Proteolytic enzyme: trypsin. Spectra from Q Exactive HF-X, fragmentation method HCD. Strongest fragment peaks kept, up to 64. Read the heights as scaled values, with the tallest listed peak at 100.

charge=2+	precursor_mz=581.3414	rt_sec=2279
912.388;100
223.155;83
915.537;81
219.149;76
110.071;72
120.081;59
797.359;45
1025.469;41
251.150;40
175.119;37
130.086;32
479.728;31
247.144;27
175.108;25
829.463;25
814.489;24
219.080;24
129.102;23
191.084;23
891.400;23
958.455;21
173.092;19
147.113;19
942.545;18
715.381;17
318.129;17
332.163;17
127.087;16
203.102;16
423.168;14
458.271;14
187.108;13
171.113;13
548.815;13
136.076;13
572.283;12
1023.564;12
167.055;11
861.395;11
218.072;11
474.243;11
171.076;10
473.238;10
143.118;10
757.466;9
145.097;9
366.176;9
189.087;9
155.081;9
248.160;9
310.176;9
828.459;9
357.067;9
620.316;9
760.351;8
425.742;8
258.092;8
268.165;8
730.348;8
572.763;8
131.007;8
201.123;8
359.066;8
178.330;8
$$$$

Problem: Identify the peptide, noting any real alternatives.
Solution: FVTGNK[GG]ILR
Confidence in the match: 0.99

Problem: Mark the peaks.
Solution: 120.081 (Imm-F) | 175.119 (y1+) | 219.149 (a2+) | 247.144 (b2+) | 458.271 (y7++) | 757.466 (y5+) | 814.489 (y6+) | 915.537 (y7+)

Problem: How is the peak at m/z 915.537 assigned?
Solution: The peak at m/z 915.537 is the ion y7+, which here means the last 7 residues (TGNKILR), charge 1+.

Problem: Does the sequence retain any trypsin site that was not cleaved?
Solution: Count: 0.

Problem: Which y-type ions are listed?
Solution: y1, y5, y6 and y7.

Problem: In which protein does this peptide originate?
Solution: 40s ribosomal protein s13 (A0A0F7SIP2), residues 65 to 73.